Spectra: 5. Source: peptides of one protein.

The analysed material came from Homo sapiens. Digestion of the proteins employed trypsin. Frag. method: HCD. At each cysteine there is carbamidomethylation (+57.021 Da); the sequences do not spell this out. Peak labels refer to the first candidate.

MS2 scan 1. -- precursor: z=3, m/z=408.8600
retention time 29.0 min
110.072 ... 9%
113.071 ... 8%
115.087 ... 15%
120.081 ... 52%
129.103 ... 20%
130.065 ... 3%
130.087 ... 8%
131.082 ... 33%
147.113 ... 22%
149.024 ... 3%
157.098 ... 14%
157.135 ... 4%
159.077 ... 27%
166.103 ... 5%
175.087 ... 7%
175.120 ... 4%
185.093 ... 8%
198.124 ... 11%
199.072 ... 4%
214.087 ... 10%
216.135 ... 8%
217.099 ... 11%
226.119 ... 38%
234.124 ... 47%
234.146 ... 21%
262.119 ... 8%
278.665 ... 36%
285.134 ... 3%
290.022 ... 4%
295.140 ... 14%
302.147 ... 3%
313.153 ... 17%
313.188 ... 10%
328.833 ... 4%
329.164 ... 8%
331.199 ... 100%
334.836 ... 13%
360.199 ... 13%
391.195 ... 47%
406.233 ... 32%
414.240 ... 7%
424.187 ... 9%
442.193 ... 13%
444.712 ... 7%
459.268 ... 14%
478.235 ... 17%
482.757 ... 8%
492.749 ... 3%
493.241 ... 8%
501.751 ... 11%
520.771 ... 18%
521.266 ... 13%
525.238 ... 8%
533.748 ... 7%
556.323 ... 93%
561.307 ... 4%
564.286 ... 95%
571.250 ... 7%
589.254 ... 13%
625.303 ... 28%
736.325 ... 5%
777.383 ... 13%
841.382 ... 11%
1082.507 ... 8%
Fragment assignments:
y1 +K 147.113
y2 +S 234.146
y3 +P 331.199
y3^2 166.103
y4 +M[Oxidation] 478.235
y5 +F 625.303
y5^2 313.153
y7 +SE 841.382
y9^2 +PQ 533.748
b2 +AS 159.077
y1-H2O 129.103
y1-NH3 130.087
y2-H2O 216.135
y3-H2O 313.188
y3-H2O^2 157.098
y5-CH4SO 561.307
y7-CH4SO 777.383
y9-CH4SO^2 501.751
y9-NH3^2 525.238
a2 131.082
internal PQSE 442.193
immonium F 120.081
Hits: {"ASPQSEFM[Oxidation]PSK": "99%"}

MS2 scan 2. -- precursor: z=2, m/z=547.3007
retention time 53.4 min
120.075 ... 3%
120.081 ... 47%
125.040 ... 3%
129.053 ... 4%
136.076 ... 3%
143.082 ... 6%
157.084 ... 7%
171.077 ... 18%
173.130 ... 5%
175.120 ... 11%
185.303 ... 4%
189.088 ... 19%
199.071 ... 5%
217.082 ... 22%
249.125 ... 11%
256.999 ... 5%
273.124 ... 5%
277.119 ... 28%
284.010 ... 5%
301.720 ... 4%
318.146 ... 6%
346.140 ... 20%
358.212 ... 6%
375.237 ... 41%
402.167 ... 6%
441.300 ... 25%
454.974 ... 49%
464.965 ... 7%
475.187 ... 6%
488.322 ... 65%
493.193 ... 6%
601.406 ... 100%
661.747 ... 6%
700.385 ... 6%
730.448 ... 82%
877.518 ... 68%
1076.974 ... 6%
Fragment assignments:
y1 +R 175.120
y3 +TV 375.237
y4 +I 488.322
y5 +L 601.406
y6 +E 730.448
y7 +F 877.518
b2 +N[Deamidated]T 217.082
b4 +FE 493.193
y3-NH3 358.212
b2-H2O 199.071
b3-H2O 346.140
b4-H2O 475.187
a2 189.088
internal TF 249.125
internal FE 277.119
immonium F 120.081
Hits: {"N[Deamidated]TFELITVR": "99%"}

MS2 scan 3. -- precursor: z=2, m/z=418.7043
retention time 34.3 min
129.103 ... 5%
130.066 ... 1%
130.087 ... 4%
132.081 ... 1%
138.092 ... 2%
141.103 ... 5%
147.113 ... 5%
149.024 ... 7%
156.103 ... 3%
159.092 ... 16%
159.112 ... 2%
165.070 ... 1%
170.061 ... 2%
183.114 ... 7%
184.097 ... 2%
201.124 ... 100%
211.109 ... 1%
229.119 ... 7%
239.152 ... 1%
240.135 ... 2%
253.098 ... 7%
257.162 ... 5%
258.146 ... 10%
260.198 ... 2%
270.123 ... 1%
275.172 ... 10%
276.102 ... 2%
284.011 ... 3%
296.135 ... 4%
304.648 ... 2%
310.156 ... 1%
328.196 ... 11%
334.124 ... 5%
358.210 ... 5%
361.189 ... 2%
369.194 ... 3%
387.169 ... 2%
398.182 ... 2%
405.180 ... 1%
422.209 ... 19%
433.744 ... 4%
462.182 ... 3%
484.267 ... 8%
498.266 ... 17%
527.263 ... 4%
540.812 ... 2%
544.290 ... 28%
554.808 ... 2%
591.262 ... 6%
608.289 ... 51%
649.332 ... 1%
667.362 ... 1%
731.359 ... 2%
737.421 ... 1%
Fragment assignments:
y1 +K 147.113
y2 +Q 275.172
y3 +M[Oxidation] 422.209
y4 +W 608.289
y4^2 304.648
y5^2 +L 361.189
b2 +DL 229.119
y1-H2O 129.103
y1-NH3 130.087
y2-H2O 257.162
y2-NH3 258.146
y3-CH4SO 358.210
y3-NH3 405.180
y4-CH4SO 544.290
y4-NH3 591.262
y4-NH3^2 296.135
b2-H2O 211.109
a2 201.124
internal M[Oxidation]Q 276.102
internal WM[Oxidation] 334.124
internal WM[Oxidation]Q 462.182
immonium W 159.092
Hits: {"DLWM[Oxidation]QK": "99%"}

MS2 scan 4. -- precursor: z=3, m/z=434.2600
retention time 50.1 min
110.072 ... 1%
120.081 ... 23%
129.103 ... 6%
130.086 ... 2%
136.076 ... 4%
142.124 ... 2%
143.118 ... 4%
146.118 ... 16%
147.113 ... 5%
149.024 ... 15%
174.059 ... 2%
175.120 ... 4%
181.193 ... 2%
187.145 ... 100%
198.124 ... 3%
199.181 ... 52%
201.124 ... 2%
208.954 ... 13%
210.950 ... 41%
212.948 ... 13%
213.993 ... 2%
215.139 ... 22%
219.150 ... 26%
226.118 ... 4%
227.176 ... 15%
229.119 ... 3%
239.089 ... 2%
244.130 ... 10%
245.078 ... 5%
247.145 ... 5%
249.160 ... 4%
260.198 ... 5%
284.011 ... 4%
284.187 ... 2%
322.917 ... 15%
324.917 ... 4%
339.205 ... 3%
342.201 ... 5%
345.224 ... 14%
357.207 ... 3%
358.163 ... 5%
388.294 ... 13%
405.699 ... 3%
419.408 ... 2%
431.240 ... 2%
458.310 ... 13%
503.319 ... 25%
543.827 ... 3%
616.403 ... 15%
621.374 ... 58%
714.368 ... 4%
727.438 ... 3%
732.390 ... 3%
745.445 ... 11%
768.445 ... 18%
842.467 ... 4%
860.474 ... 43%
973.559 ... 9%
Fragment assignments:
y1 +K 147.113
y2 +L 260.198
y3 +K 388.294
y4 +N[Deamidated] 503.319
y5 +L 616.403
y6 +E 745.445
y7 +D 860.474
y8 +I 973.559
y9^2 +L 543.827
b2 +TL 215.139
y1-H2O 129.103
y1-NH3 130.086
y6-H2O 727.438
y7-H2O 842.467
a2 187.145
internal LID 342.201
internal IDE 358.163
Hits: {"TLLIDELN[Deamidated]KLK": "90%"}

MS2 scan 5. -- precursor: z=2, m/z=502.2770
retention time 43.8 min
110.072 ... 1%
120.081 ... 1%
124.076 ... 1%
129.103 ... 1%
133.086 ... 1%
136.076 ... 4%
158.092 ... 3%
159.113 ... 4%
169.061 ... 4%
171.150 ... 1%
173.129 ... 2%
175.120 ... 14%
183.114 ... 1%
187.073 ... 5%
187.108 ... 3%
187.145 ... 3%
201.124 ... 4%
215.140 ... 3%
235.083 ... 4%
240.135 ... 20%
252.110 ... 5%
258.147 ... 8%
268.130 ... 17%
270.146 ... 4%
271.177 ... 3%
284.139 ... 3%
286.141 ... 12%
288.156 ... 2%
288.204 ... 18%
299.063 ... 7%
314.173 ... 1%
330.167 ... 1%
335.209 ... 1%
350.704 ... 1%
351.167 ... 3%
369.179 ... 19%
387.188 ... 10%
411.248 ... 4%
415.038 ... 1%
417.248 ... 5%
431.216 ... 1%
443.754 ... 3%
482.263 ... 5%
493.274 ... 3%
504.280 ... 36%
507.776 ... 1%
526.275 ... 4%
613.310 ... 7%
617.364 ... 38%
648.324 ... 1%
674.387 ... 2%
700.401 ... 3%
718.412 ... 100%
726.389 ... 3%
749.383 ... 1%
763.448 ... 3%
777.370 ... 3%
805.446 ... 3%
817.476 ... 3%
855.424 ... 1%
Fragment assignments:
y1 +R 175.120
y2 +I 288.204
y3 +E 417.248
y4 +S 504.280
y5 +L 617.364
y6 +T 718.412
y7 +V 817.476
b2 +[Acetyl]-GS 187.073
b3 +V 286.141
b4 +T 387.188
y1-NH3 158.092
y2-NH3 271.177
y6-H2O 700.401
y6-H2O^2 350.704
y8-H2O^2 443.754
b2-H2O 169.061
b3-H2O 268.130
b4-H2O 369.179
b5-H2O 482.263
a3 258.147
precursor-H2O^2 493.274
internal SV-CO 159.113
internal VT-CO 173.129
internal VT-H2O 183.114
internal SV 187.108
internal TL-CO 187.145
internal VT 201.124
internal TL 215.140
internal SVT-H2O 270.146
internal SVT 288.156
internal LSE 330.167
internal TLSE 431.216
Hits: {"[Acetyl]-GSVTLSEIR": "99%"}

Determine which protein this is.
Anillin (ANLN, Q9NQW6).

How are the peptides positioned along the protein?
TLLIDELNKLK (771-781), ASPQSEFMPSK (791-801), GSVTLSEIR (802-810), NTFELITVR (1054-1062), DLWMQK (1096-1101).

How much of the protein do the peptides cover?
46 of the 1124 residues, or 4%.